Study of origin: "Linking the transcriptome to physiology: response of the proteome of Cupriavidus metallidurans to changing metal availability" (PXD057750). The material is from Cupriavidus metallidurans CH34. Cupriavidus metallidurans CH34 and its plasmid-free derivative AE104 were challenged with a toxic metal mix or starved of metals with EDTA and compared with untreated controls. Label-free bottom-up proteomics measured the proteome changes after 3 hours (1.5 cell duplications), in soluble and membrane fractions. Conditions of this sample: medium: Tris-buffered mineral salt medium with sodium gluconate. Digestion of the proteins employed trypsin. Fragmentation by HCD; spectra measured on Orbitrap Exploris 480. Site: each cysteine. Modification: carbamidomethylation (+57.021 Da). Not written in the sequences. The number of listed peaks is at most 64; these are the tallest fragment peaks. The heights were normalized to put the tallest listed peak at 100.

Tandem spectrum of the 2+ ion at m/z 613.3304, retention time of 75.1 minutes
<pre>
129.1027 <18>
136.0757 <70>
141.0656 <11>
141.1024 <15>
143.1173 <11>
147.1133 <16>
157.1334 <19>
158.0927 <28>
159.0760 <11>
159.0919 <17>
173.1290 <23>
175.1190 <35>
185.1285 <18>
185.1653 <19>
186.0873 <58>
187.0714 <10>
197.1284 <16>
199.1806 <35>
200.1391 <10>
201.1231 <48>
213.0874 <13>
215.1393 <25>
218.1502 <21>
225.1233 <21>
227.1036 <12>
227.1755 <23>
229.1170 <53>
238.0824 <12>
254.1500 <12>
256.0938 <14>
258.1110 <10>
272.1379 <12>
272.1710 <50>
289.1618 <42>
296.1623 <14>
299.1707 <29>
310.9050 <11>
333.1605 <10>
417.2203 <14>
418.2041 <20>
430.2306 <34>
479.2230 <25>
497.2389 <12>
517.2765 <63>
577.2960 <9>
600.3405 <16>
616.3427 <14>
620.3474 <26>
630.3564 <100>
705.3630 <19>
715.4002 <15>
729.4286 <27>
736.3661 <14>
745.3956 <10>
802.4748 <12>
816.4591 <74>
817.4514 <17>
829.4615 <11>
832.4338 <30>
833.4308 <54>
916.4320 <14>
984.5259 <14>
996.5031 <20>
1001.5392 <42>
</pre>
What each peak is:
y1 +R: 175.1190
y2 +N: 289.1618
y3 +E: 418.2041
y4 +V: 517.2765
y5 +I: 630.3564
y6 +V: 729.4286
y7 +S: 816.4591
y9 +GQ: 1001.5392
b2 +(-17.03)-QL: 225.1233
b5 +GQS: 497.2389
y1-NH3: 158.0927
y2-NH3: 272.1379
b5-H2O: 479.2230
a2: 197.1284
a3: 254.1500
int LGQ: 299.1707
Leading candidate: (-17.03)-QLGQSVIVENR
Confidence: 99%
PTMs: cyclisation to pyroglutamate on the N-terminus
Calculated monoisotopic mass: 1224.6463 Da
Error: -0.0 ppm
Intensity explained: 35%
Bond coverage: 8 of 10
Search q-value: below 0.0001
Protein match: Extra-cytoplasmic Solute Receptor (bug, Q1LIR8)
Residues: 67-77
Protein's organism: Cupriavidus metallidurans